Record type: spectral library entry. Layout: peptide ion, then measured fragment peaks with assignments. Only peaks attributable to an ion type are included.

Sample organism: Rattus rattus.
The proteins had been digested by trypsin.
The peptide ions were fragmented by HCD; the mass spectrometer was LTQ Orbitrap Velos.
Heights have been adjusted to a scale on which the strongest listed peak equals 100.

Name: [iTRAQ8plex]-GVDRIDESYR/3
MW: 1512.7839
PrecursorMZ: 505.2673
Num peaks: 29
102.0551 7 immonium E
112.0870 24 immonium R-NH3
136.0757 100 immonium Y
158.0924 38 y1-NH3
175.1190 96 y1
217.0821 7 int. ES
223.1079 20 int. SY-CO
245.0769 8 int. DE
251.1026 6 int. SY
305.2094 8 cleaved tag
321.1556 19 y2-NH3
338.1823 10 y2
362.2310 67 b1
366.7170 16 b4^2+
385.2191 12 int. DRI
408.1863 7 y3-NH3
425.2145 37 y3
433.3040 18 a2
461.2249 8 y7-NH3^2+
461.2991 21 b2
469.7384 22 y7^2+
480.7732 43 b6^2+
536.2458 17 y4-H2O
545.2954 16 b7^2+
554.2572 69 y4
576.3271 27 b3
669.2831 47 y5
715.4005 10 b4-NH3
782.3685 24 y6
Assignment confidence: high, 99%

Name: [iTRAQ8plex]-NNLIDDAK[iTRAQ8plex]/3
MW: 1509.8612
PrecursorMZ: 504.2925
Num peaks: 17
203.0659 2 int. DD-CO
229.1185 2 int. ID
231.0607 3 int. DD
305.2097 5 cleaved tag
391.2579 2 a1
419.2527 38 b1
451.3155 22 y1
516.2657 6 b2-NH3
522.3524 12 y2
533.2952 100 b2
618.3828 13 a3
629.3550 2 b3-NH3
637.3787 5 y3
646.3793 23 b3
752.4047 9 y4
759.4658 2 b4
865.4822 2 y5
Assignment confidence: high, 99%

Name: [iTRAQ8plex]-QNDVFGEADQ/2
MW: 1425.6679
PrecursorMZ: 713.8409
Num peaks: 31
101.0711 4 immonium Q
102.0551 9 immonium E
130.0499 58 y1-NH3
147.0764 58 y1
159.0764 10 int. GE-CO
177.1026 3 int. FG-CO
183.0763 3 int. EA-H2O
187.0714 23 int. GE
201.0874 2 int. EA
202.0819 4 int. ND-CO
205.0973 9 int. FG
230.0770 4 int. ND
244.0930 10 y2-H2O
245.0770 17 y2-NH3
258.1084 5 int. GEA
262.1034 25 y2
305.2089 4 cleaved tag
334.1398 6 int. FGE
373.1358 2 int. GEAD
405.2722 5 a1
433.2680 32 b1
519.3158 2 a2
547.3105 12 b2
645.3118 10 b3-NH3
662.3376 100 b3
733.4117 8 a4
761.4061 22 b4
880.4817 3 a5
908.4749 5 b5
965.4956 4 b6
1094.5376 4 b7
Assignment confidence: high, 99%

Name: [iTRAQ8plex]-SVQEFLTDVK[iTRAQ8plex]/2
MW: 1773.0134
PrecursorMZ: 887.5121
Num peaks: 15
101.0708 15 immonium Q
305.2089 13 cleaved tag
357.1762 7 int. VQE
364.2458 16 a1
387.1662 9 int. QEF-H2O
392.2403 100 b1
405.1764 11 int. QEF
451.3145 15 y1
463.3143 21 a2
473.2982 20 b2-H2O
491.3087 30 b2
591.3735 8 a3
619.3680 39 b3
720.4161 11 a4
748.4103 25 b4
Assignment confidence: high, 99%